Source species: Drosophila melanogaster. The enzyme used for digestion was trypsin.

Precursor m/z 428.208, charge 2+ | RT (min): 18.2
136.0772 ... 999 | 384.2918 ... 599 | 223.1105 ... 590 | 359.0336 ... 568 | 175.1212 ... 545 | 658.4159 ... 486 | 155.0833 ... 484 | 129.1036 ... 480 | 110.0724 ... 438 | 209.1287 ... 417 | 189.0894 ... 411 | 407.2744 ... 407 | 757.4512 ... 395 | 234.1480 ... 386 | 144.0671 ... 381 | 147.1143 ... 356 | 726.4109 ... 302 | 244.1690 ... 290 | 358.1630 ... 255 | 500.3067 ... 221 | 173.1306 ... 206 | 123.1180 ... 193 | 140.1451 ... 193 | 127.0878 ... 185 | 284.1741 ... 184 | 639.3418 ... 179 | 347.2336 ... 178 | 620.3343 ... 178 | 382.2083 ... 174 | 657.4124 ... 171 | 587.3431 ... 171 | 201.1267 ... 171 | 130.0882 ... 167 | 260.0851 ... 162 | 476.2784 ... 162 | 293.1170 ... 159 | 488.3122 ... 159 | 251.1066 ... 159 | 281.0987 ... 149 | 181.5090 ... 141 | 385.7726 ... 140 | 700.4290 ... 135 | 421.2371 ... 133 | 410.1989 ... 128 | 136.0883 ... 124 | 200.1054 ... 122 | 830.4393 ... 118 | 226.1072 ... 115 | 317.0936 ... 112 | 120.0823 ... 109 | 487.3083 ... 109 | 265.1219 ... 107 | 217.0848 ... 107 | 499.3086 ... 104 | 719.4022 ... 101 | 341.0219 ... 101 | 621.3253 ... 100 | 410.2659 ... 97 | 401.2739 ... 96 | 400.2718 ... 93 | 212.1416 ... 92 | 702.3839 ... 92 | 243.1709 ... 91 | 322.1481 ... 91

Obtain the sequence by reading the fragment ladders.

The precursor ion at m/z 428.208 carries charge 2+, so its neutral mass is 854.401 Da.

y-ion series, C-terminus onward, starting at 19.018 (water plus a proton):
y1 147.1143: +128.0965 = K
y2 234.1480: +87.0337 = S
y3 347.2336: +113.0856 = L/I
y4 476.2784: +129.0448 = E
y5 639.3418: +163.0634 = Y
Step from the final y ion to the whole peptide (MH+): 216.07 = a gap, perhaps D + T, or E + S

These singly charged ions give only part of the sequence: <216.07>YELSK. Read L as L or I.

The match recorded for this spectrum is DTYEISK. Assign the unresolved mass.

216.07 Da is DT, whose residues add up to 216.075.
The whole peptide comes to 854.402 Da, against 854.401 measured.

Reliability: firm, 98%
Ions assigned: 129.1036 y1-H2O, 130.0882 y1-NH3, 136.0772 immonium Y, 147.1143 y1, 189.0894 a2, 217.0848 b2, 234.1480 y2, 347.2336 y3, 476.2784 y4, 639.3418 y5